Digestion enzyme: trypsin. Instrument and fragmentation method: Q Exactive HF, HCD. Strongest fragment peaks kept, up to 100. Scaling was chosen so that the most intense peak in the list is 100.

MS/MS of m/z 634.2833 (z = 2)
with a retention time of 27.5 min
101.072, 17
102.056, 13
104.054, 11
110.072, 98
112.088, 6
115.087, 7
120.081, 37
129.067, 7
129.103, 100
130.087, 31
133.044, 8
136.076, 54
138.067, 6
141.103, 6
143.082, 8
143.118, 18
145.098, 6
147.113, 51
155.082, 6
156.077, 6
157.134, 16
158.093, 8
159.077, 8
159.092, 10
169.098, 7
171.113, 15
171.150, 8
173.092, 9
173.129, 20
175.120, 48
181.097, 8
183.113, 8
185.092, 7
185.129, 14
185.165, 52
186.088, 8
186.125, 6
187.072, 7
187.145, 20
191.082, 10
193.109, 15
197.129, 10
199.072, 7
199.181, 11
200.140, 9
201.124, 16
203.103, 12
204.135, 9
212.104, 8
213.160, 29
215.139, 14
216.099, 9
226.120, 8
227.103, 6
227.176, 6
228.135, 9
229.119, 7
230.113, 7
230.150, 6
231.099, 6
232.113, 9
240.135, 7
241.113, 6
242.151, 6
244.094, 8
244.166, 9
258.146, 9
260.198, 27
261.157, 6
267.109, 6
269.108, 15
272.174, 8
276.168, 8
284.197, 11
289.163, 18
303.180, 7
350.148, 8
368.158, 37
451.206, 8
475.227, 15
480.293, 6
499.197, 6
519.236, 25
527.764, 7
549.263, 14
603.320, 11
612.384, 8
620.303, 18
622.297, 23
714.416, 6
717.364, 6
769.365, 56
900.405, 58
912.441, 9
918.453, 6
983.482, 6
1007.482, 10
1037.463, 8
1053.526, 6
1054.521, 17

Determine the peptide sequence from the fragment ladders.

Given a precursor m/z of 634.2833 and a charge of 2+, the neutral mass equals 1266.552 Da.

Beginning at water plus a proton (19.018), read the y ions from the C-terminus:
y1 175.120: +156.102 = R
y2 289.163: +114.043 = N
y(n) 475.227: +186.064 = possibly W, or A + D, or E + G (order not shown)
y(n) 622.297: +147.070 = F
y(n) 769.365: +147.068 = F
y(n) 900.405: +131.040 = M
y(n) 1037.463: +137.058 = H
Going from the last y ion to the whole peptide (MH+): 230.10 = possibly E + T, or M + V (order not shown)

Here is the b series, read from the N-terminus and starting from a proton (1.007):
b2 231.099: +230.092 = possibly E + T, or M + V (order not shown)
b3 368.158: +137.059 = H
b4 499.197: +131.039 = M

From these steps alone: {230.092}HMFF{186.064}NR.

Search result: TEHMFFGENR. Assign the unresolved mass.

230.092 Da is TE, whose residues add up to 230.090.
186.064 Da is GE, whose residues add up to 186.064.
Peptide mass: 1266.545 Da (calculated).

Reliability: 99%
Ions assigned: {"110.072": "imm(H)", "900.405": "y7", "769.365": "y6", "175.120": "y1", "368.158": "b3", "120.081": "imm(F)", "519.236": "y8^2", "622.297": "y5", "289.163": "y2", "475.227": "y4", "102.056": "imm(E)", "203.103": "a2", "104.054": "imm(M)", "350.148": "b3-18", "158.093": "y1-17", "1037.463": "y8", "112.088": "imm(R-17)", "231.099": "b2", "499.197": "b4"}